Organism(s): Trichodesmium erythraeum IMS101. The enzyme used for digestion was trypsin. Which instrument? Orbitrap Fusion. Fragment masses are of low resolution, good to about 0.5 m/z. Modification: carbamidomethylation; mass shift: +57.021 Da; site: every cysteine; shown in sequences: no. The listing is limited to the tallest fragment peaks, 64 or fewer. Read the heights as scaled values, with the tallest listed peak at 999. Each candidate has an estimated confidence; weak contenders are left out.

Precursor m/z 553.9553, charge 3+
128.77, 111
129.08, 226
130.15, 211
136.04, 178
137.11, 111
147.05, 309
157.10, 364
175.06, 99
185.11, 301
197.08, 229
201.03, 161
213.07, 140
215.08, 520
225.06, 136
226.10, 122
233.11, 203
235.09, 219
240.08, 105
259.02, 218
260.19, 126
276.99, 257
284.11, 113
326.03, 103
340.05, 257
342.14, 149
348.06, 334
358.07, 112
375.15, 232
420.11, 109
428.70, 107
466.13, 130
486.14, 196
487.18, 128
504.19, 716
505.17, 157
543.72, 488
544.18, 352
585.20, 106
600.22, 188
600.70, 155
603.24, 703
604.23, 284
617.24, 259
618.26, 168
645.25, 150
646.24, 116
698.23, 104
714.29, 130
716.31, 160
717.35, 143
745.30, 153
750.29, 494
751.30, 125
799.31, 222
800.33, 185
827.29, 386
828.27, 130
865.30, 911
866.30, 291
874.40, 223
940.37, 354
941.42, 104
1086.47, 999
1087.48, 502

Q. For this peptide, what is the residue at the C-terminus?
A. K, that is, lysine.

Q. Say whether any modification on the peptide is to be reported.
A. Yes, namely oxidation on M4.

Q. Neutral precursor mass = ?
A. 1658.844 Da, which is the difference m/z − 1.00728 multiplied by 3.

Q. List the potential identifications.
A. LAEM(ox)LPDEKDELIK (99%)

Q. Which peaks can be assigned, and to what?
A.
  1086.47 y9
  1087.48 y9 13C
  543.72 y9²⁺
  157.10 a2
  147.05 y1
  185.11 b2
  617.24 y5
  129.08 y1-H2O
  874.40 y7
  600.22 y10²⁺ or y5-NH3
  745.30 y6